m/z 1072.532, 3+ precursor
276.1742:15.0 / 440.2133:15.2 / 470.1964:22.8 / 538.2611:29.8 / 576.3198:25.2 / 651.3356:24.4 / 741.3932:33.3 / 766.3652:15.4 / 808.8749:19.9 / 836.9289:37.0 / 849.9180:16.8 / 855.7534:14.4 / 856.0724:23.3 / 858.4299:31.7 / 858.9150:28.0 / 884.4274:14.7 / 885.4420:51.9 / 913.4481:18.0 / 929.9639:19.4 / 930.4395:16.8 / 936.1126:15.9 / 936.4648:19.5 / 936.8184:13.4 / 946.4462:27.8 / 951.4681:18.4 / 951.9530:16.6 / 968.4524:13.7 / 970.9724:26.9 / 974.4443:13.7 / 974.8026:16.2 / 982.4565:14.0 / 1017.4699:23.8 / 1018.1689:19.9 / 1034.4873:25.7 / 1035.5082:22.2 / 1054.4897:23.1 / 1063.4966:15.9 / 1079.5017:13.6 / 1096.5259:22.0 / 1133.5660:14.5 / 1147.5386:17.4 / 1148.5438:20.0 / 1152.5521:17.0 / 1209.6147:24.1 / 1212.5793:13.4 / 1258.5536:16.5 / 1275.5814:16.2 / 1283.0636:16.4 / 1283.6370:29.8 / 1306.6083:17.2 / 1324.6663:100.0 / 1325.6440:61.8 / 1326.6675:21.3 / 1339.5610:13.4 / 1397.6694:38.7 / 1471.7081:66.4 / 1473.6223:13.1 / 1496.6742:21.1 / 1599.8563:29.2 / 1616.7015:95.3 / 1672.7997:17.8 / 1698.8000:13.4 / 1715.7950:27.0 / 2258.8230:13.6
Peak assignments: y(4) at 538.26; y(5) at 651.34; y(6) at 766.37; y(7) at 913.45; y(9) at 1147.54; y(10) at 1275.58; y(13) at 1616.70; y(13)++ at 808.87; y(15)++ at 946.45; b(6) at 741.39; b(8) at 885.44; b(10) at 1096.53; b(11) at 1209.61; b(12) at 1324.67; b(13) at 1471.71; b(17)++ at 970.97; y(10)-NH3 at 1258.55; b(10)-NH3 at 1079.50; PNLD internal at 440.21; y(9) iso1 at 1148.54
Rank 1: RILNEDGSPNLDFKPEDQPHFDIKDEF
Chance of being right: 0.99
Backbone bonds with an ion: 13 of 26
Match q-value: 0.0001
From protein: Neudesin (NENF, Q9UMX5)
Protein's organism: Homo sapiens
Residues the ladder does not order: R1-D6, G7-S8, P9-N10, P15-D17, P19-H20, K24-F27

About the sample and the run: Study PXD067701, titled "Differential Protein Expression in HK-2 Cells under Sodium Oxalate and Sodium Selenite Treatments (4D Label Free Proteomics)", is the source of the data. The sample originates from Homo sapiens. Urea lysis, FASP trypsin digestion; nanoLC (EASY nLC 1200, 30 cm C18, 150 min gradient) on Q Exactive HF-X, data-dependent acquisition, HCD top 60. Sample conditions: strain: HK-2; material: cells. Enzyme: trypsin. Dissociation method: HCD.